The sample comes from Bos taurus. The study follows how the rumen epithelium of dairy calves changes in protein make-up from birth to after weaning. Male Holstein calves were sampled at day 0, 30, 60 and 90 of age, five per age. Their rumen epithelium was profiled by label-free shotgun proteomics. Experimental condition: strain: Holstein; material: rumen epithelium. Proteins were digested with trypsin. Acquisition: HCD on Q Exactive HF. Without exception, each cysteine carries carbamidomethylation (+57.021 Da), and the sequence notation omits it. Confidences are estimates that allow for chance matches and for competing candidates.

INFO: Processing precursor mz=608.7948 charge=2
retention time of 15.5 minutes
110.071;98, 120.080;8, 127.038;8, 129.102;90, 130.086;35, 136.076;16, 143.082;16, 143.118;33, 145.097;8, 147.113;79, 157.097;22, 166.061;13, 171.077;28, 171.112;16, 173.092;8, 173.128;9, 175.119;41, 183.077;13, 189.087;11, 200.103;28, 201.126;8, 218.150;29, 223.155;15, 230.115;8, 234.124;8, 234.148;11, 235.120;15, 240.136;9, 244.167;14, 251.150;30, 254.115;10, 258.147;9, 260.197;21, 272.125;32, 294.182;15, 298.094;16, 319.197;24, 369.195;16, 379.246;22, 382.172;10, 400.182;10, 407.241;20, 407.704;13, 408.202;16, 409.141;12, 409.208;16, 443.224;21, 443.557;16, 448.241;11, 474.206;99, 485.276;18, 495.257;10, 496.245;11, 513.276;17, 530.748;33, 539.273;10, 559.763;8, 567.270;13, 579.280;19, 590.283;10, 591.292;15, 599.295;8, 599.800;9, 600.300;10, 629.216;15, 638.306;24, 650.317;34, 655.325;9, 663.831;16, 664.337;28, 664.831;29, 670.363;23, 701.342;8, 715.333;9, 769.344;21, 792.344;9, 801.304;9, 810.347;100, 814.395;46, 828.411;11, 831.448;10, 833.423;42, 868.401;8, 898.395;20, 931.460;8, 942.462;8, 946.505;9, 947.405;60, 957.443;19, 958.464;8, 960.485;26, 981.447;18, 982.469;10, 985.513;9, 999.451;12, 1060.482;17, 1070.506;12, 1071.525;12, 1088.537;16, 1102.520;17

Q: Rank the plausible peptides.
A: {"GVLHCAMETAK": "99%"}

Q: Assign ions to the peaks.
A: 810.347 -> y7, 474.206 -> y8^2, 110.071 -> Imm-H, 129.102 -> a2, 147.113 -> y1, 947.405 -> y8, 130.086 -> y1-17, 650.317 -> y6, 530.748 -> y9^2, 251.150 -> internal LH, 218.150 -> y2, 638.306 -> b6, 319.197 -> y3, 157.097 -> b2, 379.246 -> a4, 769.344 -> b7, 898.395 -> b8, 407.241 -> b4, 579.280 -> y5, 1060.482 -> y9, 298.094 -> internal HC, 223.155 -> internal LH-28, 567.270 -> b5, 448.241 -> y4, 539.273 -> a5, 792.344 -> y7-18, 201.126 -> y2-17, 145.097 -> internal TA-28, 173.092 -> internal TA

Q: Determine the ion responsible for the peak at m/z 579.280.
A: You are looking at y5 at m/z 579.280, which corresponds to the last 5 residues (METAK), charge 1+.

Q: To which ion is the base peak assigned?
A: m/z 810.347 is labelled y7, which refers to the last 7 residues (CAMETAK), charge 1+.

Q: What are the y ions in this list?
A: y1, y2, y3, y4, y5, y6, y7, y8 and y9.

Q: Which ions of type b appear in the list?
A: b2, b4, b5, b6, b7 and b8.